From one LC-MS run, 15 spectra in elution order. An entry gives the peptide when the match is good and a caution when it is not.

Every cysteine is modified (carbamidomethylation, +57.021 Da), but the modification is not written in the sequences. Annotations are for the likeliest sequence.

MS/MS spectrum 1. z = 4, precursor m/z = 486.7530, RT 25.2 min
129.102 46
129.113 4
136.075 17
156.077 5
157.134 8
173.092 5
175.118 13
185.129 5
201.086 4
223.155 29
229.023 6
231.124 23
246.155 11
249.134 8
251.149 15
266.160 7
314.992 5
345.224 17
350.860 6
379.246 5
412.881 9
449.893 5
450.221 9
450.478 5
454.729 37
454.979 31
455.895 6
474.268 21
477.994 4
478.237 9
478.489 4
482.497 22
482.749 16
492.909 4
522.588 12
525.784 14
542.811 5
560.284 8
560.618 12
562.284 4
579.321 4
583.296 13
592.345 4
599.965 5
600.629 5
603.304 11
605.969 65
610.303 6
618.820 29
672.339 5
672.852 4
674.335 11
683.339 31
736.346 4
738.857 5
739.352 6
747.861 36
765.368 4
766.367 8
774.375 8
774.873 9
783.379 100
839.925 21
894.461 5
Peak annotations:
y1 +R 175.12
y2 +A 246.16
y3 +V 345.22
y4 +E 474.27
y5 +E 603.30
y6 +Y 766.37
y7 +K 894.46
y8^2 +R 525.78
y8^3 350.86
y9^2 +D 583.30
y10^2 +A 618.82
y10^3 412.88
y11^2 +E 683.34
y11^3 455.90
y12^2 +E 747.86
y13^2 +A 783.38
y13^3 522.59
y14^2 +I 839.93
y14^3 560.28
y15^3 +H 605.97
y15^4 454.73
b2 +KH 266.16
b3 +I 379.25
b5 +AE 579.32
y10-17^2 610.30
y11-18^2 674.34
y12-18^2 738.86
y12-17^2 739.35
y13-18^2 774.38
y13-17^2 774.87
b2-17 249.13
precursor-17^4 482.50
internal IA-28 157.13
internal AE-28 173.09
internal IA 185.13
internal AE 201.09
internal HI-28 223.16
internal HI 251.15
immonium R 129.11
immonium Y 136.08
y15^4+i 454.98
precursor-17^4+i 482.75
y14^3+i 560.62
Proposed peptide: KHIAEEADRKYEEVAR (0.99)
Modified residues: none
Precursor error: -1.6 ppm
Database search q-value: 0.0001

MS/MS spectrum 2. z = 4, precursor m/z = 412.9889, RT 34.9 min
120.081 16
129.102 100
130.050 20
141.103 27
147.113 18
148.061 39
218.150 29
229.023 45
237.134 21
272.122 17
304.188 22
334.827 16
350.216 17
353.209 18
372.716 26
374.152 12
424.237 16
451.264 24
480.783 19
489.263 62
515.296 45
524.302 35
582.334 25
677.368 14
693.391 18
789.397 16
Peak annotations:
y1 +K 147.11
y2 +A 218.15
y5 +GDV 489.26
b6 693.39
b8^2 +PG 424.24
b9^2 +L 480.78
b10^2 +S 524.30
y1-18 129.10
b10-18^2 515.30
internal GDV 272.12
Proposed peptide: KIKGEHPGLSIGDVAK (0.90)
Modified residues: none
Precursor error: -2.6 ppm
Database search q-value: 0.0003

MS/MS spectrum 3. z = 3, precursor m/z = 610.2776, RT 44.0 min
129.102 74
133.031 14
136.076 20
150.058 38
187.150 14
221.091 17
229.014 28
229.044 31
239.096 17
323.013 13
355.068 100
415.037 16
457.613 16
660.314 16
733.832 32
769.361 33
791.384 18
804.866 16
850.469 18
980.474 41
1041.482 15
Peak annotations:
y1 +M 150.06
y2 +A 221.09
b11^2 660.31
b12^2 +M[+15.9949] 733.83
b13^2 +A 769.36
b14^2 +A 804.87
immonium Y 136.08
Proposed peptide: KLAEQAERYDDM[+15.9949]AAAM (0.90)
Modified residues: oxidation on M12
Precursor error: -1.2 ppm
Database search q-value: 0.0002
Source protein: 14-3-3 protein beta/alpha (YWHAB, P31946)
Residues: 13-28

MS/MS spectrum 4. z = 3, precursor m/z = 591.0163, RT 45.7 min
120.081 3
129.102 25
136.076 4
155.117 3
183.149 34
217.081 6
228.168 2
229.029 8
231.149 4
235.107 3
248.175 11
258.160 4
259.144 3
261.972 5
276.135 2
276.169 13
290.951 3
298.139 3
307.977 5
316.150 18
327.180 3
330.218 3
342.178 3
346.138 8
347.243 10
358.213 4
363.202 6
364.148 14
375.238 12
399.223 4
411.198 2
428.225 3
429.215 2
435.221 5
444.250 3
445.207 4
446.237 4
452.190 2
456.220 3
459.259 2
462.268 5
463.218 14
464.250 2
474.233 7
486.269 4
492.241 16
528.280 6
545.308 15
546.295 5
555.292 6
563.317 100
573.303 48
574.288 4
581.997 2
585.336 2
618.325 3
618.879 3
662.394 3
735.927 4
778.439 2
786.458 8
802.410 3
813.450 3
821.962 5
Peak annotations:
y10^2 618.88
y11^2 +S 662.39
y12^2 +F 735.93
y13^2 +T 786.46
y14^2 +A 821.96
y14-17^2 813.45
b5-18^2 259.14
precursor-17^3 585.34
immonium F 120.08
Proposed peptide: KATFSPIVTLEPRRR (0.90)
Modified residues: none
Precursor error: +0.4 ppm
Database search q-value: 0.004
Source protein: Ankyrin-2 (ANK2, Q01484)
Residues: 1213-1227

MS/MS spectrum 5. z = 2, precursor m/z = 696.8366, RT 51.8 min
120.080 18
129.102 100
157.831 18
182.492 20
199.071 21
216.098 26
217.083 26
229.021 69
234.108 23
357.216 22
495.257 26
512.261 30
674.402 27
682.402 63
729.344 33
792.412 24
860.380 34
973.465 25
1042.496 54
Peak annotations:
y2 +QS 234.11
b3 +KEV 357.22
b6 +DEQ 729.34
b7 +M 860.38
b8 +L 973.47
y2-18 216.10
y2-17 217.08
b9-18 1042.50
Proposed peptide: KEVDEQMLSVQS (0.90)
Modified residues: none
Precursor error: -1.1 ppm
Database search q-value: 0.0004
Source protein: Tubulin beta-4A chain (TUBB4A, P04350)
Residues: 324-335

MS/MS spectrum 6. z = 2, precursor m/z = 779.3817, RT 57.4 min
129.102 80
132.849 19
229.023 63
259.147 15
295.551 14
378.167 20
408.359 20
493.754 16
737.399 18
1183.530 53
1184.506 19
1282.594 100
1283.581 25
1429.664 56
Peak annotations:
y6 737.40
y10 1183.53
y11 +V 1282.59
y12 +F 1429.66
b2-17 259.15
Proposed peptide: KFVSEDDRNSFTL (0.90)
Modified residues: none
Precursor error: +1.1 ppm
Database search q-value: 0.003
Source protein: Heat shock 70 kDa protein 4 (HSPA4, P34932)
Residues: 638-650

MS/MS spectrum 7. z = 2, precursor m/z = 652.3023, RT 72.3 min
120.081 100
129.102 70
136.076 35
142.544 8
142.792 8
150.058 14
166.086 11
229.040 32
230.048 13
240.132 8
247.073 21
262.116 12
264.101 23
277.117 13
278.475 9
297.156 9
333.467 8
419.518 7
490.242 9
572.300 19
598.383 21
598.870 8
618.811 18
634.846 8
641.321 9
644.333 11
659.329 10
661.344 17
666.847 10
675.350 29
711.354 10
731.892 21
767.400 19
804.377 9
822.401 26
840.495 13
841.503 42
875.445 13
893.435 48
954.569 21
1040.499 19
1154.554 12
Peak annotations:
y1 +M 150.06
y2 +N 264.10
b5 572.30
b6 +S 659.33
b7 +Y 822.40
b8 +A 893.44
b9 +F 1040.50
b10 +N 1154.55
y2-17 247.07
b6-18 641.32
b7-18 804.38
internal FN 262.12
immonium F 120.08
immonium Y 136.08
Proposed peptide: KNSLESYAFNM (0.99)
Modified residues: none
Precursor error: -1.1 ppm
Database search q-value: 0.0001
Source protein: Heat shock cognate 71 kDa protein (HSPA8, P11142)
Residues: 539-549

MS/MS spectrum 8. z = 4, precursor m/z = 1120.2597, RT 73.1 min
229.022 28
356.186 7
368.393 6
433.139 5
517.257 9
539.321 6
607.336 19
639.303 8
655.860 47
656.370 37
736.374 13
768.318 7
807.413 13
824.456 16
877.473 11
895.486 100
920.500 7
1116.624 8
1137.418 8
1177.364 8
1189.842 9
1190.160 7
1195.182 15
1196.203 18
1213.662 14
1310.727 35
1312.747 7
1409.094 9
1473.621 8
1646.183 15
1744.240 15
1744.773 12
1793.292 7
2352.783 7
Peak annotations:
y6 736.37
y7 +A 807.41
y8 +I 920.50
y10 +PV 1116.62
y11 +P 1213.66
y11^2 607.34
y12 +P 1310.73
y12^2 655.86
y31^3 1195.18
b5 517.26
b7^2 +PP 356.19
b8 +L 824.46
b9 +A 895.49
b9-18 877.47
Proposed peptide: KTASEPPLAPPVSEEEDEEEEEEEDENEPPPVIAPRPEHT (0.90)
Modified residues: none
Precursor error: +0.1 ppm
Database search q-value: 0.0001
Source protein: Serine/threonine-protein kinase PAK 3 (PAK3, O75914)
Residues: 174-213

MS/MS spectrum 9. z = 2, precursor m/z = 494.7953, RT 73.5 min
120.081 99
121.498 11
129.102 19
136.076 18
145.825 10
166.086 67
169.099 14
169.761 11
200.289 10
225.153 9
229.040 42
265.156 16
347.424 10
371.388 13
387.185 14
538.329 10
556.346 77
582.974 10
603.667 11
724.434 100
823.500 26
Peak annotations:
y1 +F 166.09
y2 +V 265.16
b5 556.35
b7 +PA 724.43
b8 +V 823.50
b5-18 538.33
immonium F 120.08
Proposed peptide: KNVTLPAVF (0.90)
Modified residues: none
Precursor error: +0.7 ppm
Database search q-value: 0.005
Source protein: Large ribosomal subunit protein uL4 (RPL4, P36578)
Residues: 20-28

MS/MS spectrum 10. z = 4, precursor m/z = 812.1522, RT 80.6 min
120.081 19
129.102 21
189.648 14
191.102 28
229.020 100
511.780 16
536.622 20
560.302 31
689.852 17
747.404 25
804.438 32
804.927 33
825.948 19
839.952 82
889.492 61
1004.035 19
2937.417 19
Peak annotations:
y2 +TA 191.10
b2^2 +KK 129.10
b14^2 747.40
b15^2 +N 804.44
b15^3 536.62
b16^2 +A 839.95
b16^3 560.30
b17^2 +V 889.49
Proposed peptide: KKPRPTRAEGSDVANAVLDGADCIM[+15.9949]LSGETA (0.60)

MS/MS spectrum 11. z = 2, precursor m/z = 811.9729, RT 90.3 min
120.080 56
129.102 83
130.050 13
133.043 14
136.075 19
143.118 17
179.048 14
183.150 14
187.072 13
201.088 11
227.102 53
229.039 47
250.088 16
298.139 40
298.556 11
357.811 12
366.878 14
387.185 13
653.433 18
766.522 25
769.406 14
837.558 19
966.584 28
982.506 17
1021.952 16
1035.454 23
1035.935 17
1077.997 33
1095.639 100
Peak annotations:
b6 653.43
b7 +L 766.52
b8 +A 837.56
b9 +E 966.58
b10 +E 1095.64
internal PEA 298.14
Proposed peptide: KVVVQVLAEEPEAVL (0.90)
Modified residues: none
Precursor error: +1.3 ppm
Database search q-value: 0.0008
Source protein: Fatty acid synthase (FASN, P49327)
Residues: 1851-1865

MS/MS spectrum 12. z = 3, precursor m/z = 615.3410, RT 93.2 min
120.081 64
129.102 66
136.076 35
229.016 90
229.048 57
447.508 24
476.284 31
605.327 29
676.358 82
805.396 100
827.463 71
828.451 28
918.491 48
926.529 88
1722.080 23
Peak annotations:
y4 476.28
y5 +E 605.33
y6 +A 676.36
y7 +E 805.40
y8 +I 918.49
b8 827.46
b9 +V 926.53
Proposed peptide: KSLQALGEVIEAELRST (0.90)
Modified residues: none
Precursor error: -2.1 ppm
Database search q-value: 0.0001
Source protein: Phenylalanine--tRNA ligase alpha subunit (FARSA, Q9Y285)
Residues: 42-58

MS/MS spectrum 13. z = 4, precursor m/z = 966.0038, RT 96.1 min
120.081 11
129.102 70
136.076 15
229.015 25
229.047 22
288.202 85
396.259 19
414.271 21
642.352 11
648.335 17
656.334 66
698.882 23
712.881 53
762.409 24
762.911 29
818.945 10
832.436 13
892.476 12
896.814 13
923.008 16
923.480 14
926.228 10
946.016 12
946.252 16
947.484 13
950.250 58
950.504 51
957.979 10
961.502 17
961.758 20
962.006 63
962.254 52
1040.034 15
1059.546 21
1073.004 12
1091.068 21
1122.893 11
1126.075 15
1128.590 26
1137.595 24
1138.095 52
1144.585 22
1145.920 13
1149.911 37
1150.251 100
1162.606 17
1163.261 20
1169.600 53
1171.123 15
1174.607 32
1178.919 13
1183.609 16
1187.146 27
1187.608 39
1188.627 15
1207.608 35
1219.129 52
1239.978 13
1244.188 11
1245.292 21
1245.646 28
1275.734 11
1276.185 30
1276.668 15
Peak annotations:
y2 +LR 288.20
y17^2 923.01
y19^2 +M[+15.9949]S 1040.03
y21^2 +AT 1126.08
y22^2 +S 1169.60
y23^2 +V 1219.13
y32^3 1149.91
y33^3 +T 1183.61
b4 414.27
b9 947.48
b11 +LN 1174.61
b12^2 +H 656.33
b13^2 +L 712.88
b14^2 +V 762.41
b22^2 1137.60
b4-18 396.26
b16-18^2 832.44
b22-18^2 1128.59
precursor-18^4 961.50
precursor-17^4 961.76
immonium F 120.08
immonium Y 136.08
b14^2+i 762.91
precursor-17^4+i 962.01
precursor-17^4+2i 962.25
b22^2+i 1138.10
y32^3+i 1150.25
Proposed peptide: KLATPTYGDLNHLVSATM[+15.9949]SGVTTSLRFPGQLNADLR (0.90)
Modified residues: oxidation on M18
Precursor error: -0.8 ppm
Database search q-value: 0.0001
Source protein: Tubulin beta-3 chain (TUBB3, Q13509)
Residues: 216-251

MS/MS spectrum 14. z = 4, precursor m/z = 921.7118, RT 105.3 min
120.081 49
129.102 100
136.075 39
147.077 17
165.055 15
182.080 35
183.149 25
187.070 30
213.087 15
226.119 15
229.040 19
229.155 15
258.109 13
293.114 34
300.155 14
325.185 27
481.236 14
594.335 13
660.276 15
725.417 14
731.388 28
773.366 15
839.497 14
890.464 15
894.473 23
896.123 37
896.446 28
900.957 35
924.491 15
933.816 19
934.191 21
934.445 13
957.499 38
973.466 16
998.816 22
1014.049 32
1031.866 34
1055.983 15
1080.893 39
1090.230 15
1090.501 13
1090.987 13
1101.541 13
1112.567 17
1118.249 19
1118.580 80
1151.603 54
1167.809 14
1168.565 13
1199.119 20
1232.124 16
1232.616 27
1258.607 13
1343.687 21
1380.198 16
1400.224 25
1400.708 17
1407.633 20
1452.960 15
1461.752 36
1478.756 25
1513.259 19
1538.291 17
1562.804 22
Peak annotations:
y1 +Y 182.08
y4 +LGE 481.24
b7 894.47
b12 1461.75
b12^2 731.39
b15^2 +PQN 900.96
b16^2 +L 957.50
b17^2 +I 1014.05
b22^2 1343.69
b22^3 896.12
b23^2 +L 1400.22
b23^3 933.82
b25^2 +FE 1538.29
y2-18 293.11
internal LGE 300.16
immonium F 120.08
immonium Y 136.08
Proposed peptide: KVFDEFKPLVEEPQNLIKQNCELFEQLGEY (0.90)
Modified residues: only the fixed ones
Precursor error: -1.3 ppm
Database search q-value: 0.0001
Source protein: Albumin (ALB, P02768)
Residues: 396-425

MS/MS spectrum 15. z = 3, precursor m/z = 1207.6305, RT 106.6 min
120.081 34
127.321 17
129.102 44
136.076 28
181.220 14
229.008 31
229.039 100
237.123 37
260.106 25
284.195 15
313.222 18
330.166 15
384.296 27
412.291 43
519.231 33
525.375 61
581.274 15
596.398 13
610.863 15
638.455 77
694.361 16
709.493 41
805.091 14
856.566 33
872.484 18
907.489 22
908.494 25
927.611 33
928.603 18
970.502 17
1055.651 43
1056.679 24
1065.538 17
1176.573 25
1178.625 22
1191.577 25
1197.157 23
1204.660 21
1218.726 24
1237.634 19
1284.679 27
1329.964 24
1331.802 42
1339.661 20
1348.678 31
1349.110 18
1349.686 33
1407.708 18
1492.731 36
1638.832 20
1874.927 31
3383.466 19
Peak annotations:
y2 +FA 237.12
b3 +KAL 313.22
b4 +V 412.29
b5 +L 525.38
b6 +I 638.46
b7 +A 709.49
b8 +F 856.57
b9 +A 927.61
b10 +Q 1055.65
b11 +Y 1218.73
b12 +L 1331.80
a4 384.30
internal ALV 284.20
internal EVT 330.17
immonium F 120.08
immonium Y 136.08
Proposed peptide: KALVLIAFAQYLQQCPFEDHVKLVNEVTEFA (0.90)
Modified residues: only the fixed ones
Precursor error: -1.4 ppm
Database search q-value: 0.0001
Source protein: Albumin (ALB, P02768)
Residues: 44-74

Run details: Organism of origin: Homo sapiens. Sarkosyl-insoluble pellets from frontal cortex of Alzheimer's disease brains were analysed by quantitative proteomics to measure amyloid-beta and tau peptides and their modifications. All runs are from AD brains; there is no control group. Proteins were subjected to digestion with Lys-N. Fragmentation: HCD; instrument: Orbitrap Eclipse.